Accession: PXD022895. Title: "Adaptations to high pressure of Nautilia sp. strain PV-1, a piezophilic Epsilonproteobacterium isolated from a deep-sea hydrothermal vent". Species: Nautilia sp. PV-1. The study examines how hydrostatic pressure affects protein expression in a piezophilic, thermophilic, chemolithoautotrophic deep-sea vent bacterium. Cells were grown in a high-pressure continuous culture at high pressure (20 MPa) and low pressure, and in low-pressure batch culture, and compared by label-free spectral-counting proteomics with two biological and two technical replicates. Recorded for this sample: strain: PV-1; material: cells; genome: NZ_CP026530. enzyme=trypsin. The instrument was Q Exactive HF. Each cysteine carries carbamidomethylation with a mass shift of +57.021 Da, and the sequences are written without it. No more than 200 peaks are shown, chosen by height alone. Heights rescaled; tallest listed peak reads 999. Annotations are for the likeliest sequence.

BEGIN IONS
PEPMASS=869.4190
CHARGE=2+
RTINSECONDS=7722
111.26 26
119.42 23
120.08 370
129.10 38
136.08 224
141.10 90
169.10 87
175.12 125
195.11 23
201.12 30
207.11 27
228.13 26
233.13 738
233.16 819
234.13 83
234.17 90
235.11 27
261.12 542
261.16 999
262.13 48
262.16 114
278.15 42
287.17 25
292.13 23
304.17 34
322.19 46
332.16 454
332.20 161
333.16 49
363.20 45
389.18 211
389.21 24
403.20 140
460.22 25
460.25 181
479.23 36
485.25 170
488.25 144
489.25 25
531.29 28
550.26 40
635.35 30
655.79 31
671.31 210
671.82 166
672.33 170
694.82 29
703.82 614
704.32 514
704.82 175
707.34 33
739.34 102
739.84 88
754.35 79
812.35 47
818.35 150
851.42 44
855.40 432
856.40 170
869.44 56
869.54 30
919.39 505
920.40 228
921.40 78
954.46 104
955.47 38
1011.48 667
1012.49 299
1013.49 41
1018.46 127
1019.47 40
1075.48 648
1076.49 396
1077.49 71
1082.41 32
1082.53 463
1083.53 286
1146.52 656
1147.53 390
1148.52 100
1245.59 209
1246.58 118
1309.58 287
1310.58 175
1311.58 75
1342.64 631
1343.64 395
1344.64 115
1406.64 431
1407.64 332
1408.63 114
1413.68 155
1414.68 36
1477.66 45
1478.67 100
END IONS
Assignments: 175.12 is y1 +R; 322.19 is y2 +F; 485.25 is y3 +Y; 671.31 is y5 +GE; 818.35 is y6 +M(ox); 919.39 is y7 +T; 1018.46 is y8 +V; 1075.48 is y9 +G; 1146.52 is y10 +A; 1309.58 is y11 +Y; 1406.64 is y12 +P; 703.82 is y12++; 1477.66 is y13 +A; 739.34 is y13++; 261.16 is b2 +FL; 332.20 is b3 +A; 754.35 is y6-CH4SO; 855.40 is y7-CH4SO; 954.46 is y8-CH4SO; 1011.48 is y9-CH4SO; 1082.53 is y10-CH4SO; 1245.59 is y11-CH4SO; 1342.64 is y12-CH4SO; 671.82 is y12-CH4SO++; 694.82 is y12-H2O++; 1413.68 is y13-CH4SO; 233.16 is a2; 141.10 is internal-AP-CO; 169.10 is internal-AP; 201.12 is internal-VT; 207.11 is internal-YA-CO; 228.13 is internal-AGV; 233.13 is internal-PY-CO; 235.11 is internal-YA; 261.12 is internal-PY; 292.13 is internal-YAG; 332.16 is internal-APY; 389.18 is internal-PYAG; 403.20 is internal-APYA; 488.25 is internal-PYAGV; 120.08 is immonium F; 136.08 is immonium Y; 234.13 is internal-PY-CO 13C; 234.17 is a2 13C; 262.13 is internal-PY 13C; 262.16 is b2 13C; 333.16 is internal-APY 13C; 489.25 is internal-PYAGV 13C; 672.33 is y12-CH4SO++ 13C; 704.32 is y12++ 13C; 704.82 is y12++ 13C2; 739.84 is y13++ 13C; 856.40 is y7-CH4SO 13C; 920.40 is y7 13C; 921.40 is y7 13C2; 955.47 is y8-CH4SO 13C; 1012.49 is y9-CH4SO 13C; 1013.49 is y9-CH4SO 13C2; 1076.49 is y9 13C; 1077.49 is y9 13C2; 1083.53 is y10-CH4SO 13C; 1147.53 is y10 13C; 1148.52 is y10 13C2; 1246.58 is y11-CH4SO 13C; 1310.58 is y11 13C; 1311.58 is y11 13C2; 1343.64 is y12-CH4SO 13C; 1344.64 is y12-CH4SO 13C2; 1407.64 is y12 13C; 1408.63 is y12 13C2; 1414.68 is y13-CH4SO 13C
Peptide call: FLAPYAGVTM(ox)GEYFR (secure, 99%)
Mods: oxidation on M10 | Molecular formula: C82H116N18O22S | Calculated monoisotopic mass: 1736.8232 Da | Share of listed intensity explained: 94% | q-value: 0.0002 | Protein match: ATP synthase subunit alpha (atpA, B9L7Y5) | Order not fixed by the main ion series: F1-L2, G11-E12